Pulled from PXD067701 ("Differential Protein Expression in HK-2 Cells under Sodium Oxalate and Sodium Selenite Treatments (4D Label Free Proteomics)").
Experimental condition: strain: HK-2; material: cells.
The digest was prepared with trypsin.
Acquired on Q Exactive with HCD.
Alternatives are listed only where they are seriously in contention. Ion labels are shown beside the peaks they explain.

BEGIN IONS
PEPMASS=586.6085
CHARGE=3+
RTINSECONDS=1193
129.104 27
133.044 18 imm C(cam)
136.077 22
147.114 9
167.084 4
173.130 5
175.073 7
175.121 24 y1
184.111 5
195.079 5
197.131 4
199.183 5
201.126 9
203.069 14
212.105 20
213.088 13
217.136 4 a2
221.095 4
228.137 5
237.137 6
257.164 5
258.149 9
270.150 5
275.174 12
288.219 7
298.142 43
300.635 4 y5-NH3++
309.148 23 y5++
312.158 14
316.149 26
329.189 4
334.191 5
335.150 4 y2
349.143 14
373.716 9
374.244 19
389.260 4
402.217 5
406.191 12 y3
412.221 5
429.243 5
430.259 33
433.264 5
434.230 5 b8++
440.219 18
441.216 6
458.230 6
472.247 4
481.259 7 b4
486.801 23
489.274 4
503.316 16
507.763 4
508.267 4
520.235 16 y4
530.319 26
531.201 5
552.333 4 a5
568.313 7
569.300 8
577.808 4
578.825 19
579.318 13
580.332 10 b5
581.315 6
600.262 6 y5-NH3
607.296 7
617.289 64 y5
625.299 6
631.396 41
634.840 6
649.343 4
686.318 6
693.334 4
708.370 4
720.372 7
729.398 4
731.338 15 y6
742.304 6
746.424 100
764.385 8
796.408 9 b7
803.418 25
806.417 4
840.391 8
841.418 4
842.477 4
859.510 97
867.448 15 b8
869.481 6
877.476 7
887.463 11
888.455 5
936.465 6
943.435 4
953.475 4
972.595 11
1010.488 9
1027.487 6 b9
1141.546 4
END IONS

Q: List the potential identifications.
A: FPVHVSEAC(cam)NPNAC(cam)R (0.99)

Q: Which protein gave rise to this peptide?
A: Filamin-C (FLNC, Q14315), residues 464 to 478.